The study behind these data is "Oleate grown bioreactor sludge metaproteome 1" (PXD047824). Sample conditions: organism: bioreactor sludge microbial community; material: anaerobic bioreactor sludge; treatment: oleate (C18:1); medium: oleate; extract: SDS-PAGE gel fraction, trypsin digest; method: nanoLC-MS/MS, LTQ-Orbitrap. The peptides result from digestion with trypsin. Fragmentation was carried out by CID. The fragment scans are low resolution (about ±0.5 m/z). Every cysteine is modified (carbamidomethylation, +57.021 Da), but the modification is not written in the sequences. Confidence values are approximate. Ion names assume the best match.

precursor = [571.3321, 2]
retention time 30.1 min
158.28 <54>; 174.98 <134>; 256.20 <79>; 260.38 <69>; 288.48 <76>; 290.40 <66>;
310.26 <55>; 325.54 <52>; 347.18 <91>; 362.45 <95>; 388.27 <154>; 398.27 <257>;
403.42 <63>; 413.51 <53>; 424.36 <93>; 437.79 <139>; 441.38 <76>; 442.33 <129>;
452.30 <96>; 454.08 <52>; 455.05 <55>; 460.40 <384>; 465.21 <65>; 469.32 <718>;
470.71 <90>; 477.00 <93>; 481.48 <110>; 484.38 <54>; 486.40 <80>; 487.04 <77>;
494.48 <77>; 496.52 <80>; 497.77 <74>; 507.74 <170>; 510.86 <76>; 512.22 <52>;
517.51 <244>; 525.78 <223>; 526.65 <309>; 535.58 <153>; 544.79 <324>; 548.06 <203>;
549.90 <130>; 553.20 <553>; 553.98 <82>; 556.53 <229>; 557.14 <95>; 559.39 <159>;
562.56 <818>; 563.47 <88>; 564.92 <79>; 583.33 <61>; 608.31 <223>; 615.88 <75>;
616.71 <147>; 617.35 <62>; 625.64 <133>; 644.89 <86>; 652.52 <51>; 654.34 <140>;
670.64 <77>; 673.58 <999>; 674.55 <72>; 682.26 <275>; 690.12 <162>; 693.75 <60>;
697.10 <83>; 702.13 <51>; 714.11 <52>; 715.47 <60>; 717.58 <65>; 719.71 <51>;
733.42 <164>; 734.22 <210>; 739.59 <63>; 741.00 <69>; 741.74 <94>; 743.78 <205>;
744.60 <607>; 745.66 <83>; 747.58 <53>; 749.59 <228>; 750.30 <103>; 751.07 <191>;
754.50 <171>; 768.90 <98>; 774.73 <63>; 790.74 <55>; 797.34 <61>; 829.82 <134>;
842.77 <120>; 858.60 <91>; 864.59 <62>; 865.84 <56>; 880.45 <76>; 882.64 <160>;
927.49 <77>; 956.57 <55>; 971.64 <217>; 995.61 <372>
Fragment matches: [(260.38, "y2+"), (388.27, "y4+"), (398.27, "b4+"), (441.38, "a5+"), (452.30, "b5-NH3+"), (469.32, "b5+"), (486.40, "y10++"), (517.51, "y5+"), (562.56, "prec-H2O++"), (625.64, "b7+"), (673.58, "y7+"), (674.55, "y7+ 13C"), (744.60, "y8+"), (745.66, "y8+ 13C"), (754.50, "b8+"), (864.59, "b10-H2O+"), (882.64, "b10+"), (971.64, "y10+"), (995.61, "b11+")]
Candidates, best first:
* AVNLAGVEGALK (prob. 99%)
PTMs: none
Elemental formula: C50H88N14O16
Monoisotopic mass: 1140.6503 Da
Error: -0.5 ppm
Share of listed intensity explained: 37%
Peptide ends: one end was not made by the enzyme